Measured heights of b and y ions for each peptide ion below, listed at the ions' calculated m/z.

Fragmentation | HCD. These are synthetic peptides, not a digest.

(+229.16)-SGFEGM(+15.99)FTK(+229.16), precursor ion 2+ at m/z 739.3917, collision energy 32
{317.2022, 58} = b1
{374.2237, 33} = b2
{376.2757, 100} = y1
{477.3234, 55} = y2
{521.2921, 51} = b3
{624.3918, 50} = y3
{650.3347, 95} = b4
{771.4272, 3} = y4
{828.4487, 21} = y5
{854.3916, 15} = b6
{957.4913, 9} = y6
{1001.4600, 7} = b7
{1102.5077, 9} = b8
{1104.5597, 5} = y7
{1161.5812, 7} = y8

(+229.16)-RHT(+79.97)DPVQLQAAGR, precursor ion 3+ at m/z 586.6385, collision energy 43
{175.1190, 61} = y1
{193.6393, 9} = b1++
{232.1404, 7} = y2
{262.1688, 17} = b2++
{303.1775, 21} = y3
{372.2116, 6} = y7++
{374.2146, 34} = y4
{386.2713, 39} = b1
{410.1892, 22} = b4++
{502.2732, 32} = y5
{508.2498, 5} = b6++
{572.2791, 5} = b7++
{615.3573, 35} = y6
{628.8212, 2} = b8++
{743.4158, 34} = y7
{819.3712, 2} = b4
{842.4843, 8} = y8
{939.5370, 100} = y9
{1054.5640, 5} = y10

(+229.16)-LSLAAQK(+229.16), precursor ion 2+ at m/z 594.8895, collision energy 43
{343.2543, 85} = b1
{376.2757, 73} = y1
{430.2863, 100} = b2
{504.3343, 46} = y2
{543.3704, 64} = b3
{575.3714, 62} = y3
{614.4075, 79} = b4
{646.4086, 52} = y4
{685.4446, 34} = b5
{759.4926, 18} = y5
{813.5032, 19} = b6
{846.5247, 47} = y6

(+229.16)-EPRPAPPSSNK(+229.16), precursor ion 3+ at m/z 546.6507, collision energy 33
{306.6870, 25} = b3++
{359.2128, 67} = b1
{390.7319, 25} = b5++
{429.7478, 83} = y6++
{439.2583, 8} = b6++
{577.3507, 8} = y3
{640.3696, 100} = y10++
{664.3827, 8} = y4
{761.4355, 25} = y5
{858.4882, 25} = y6

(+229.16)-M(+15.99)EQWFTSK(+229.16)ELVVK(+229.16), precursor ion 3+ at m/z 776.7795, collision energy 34
{344.2520, 7} = y4++
{376.2757, 100} = y1
{377.2056, 11} = b1
{475.3441, 58} = y2
{506.2482, 8} = b2
{574.4125, 37} = y3
{587.4022, 16} = y6++
{630.9182, 37} = y7++
{634.3068, 12} = b3
{681.4421, 33} = y8++
{687.4966, 30} = y4
{754.9763, 30} = y9++
{756.8997, 16} = b8++
{816.5392, 21} = y5
{820.3861, 6} = b4
{821.4210, 21} = b9++
{848.0159, 25} = y10++
{877.9630, 11} = b10++
{912.0452, 25} = y11++
{927.4973, 15} = b11++
{976.5665, 21} = y12++

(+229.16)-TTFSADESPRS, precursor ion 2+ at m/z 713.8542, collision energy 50
{262.1510, 10} = y2
{331.2179, 89} = b1
{359.2037, 100} = y3
{432.2656, 76} = b2
{446.2358, 59} = y4
{498.2251, 3} = y9++
{575.2784, 59} = y5
{579.3340, 43} = b3
{666.3660, 43} = b4
{690.3053, 3} = y6
{737.4031, 13} = b5
{761.3424, 8} = y7
{848.3745, 5} = y8
{852.4301, 49} = b6
{981.4727, 3} = b7
{995.4429, 3} = y9

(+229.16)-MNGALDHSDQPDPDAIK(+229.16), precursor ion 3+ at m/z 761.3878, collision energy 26
{361.2107, 2} = b1
{376.2757, 17} = y1
{386.7419, 12} = y5++
{475.2536, 1} = b2
{484.7447, 15} = b7++
{489.3598, 8} = y2
{492.7818, 12} = y7++
{528.2607, 17} = b8++
{556.8111, 2} = y8++
{560.3969, 20} = y3
{585.7742, 51} = b9++
{603.3122, 3} = b4
{649.8035, 100} = b10++
{675.4238, 3} = y4
{698.3298, 6} = b11++
{716.3962, 5} = b5
{726.3701, 6} = y11++
{755.8433, 74} = b12++
{772.4766, 74} = y5
{783.8835, 1} = y12++
{804.3697, 1} = b13++
{831.4232, 21} = b6
{861.8832, 8} = b14++
{887.5035, 7} = y6
{897.4017, 4} = b15++
{953.9438, 3} = b16++
{968.4821, 5} = b7
{984.5563, 42} = y7
{1055.5142, 2} = b8
{1112.6149, 3} = y8
{1170.5411, 5} = b9
{1227.6418, 4} = y9
{1298.5996, 6} = b10
{1314.6738, 3} = y10

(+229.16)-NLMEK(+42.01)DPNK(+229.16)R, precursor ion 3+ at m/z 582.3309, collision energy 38
{175.1190, 9} = y1
{344.2131, 6} = b1
{372.2399, 100} = y4++
{457.2972, 7} = b2
{514.8062, 2} = y6++
{588.3377, 8} = b3
{644.8477, 1} = y8++
{717.3802, 4} = b4
{743.4725, 3} = y4
{887.4858, 2} = b5
{1002.5128, 13} = b6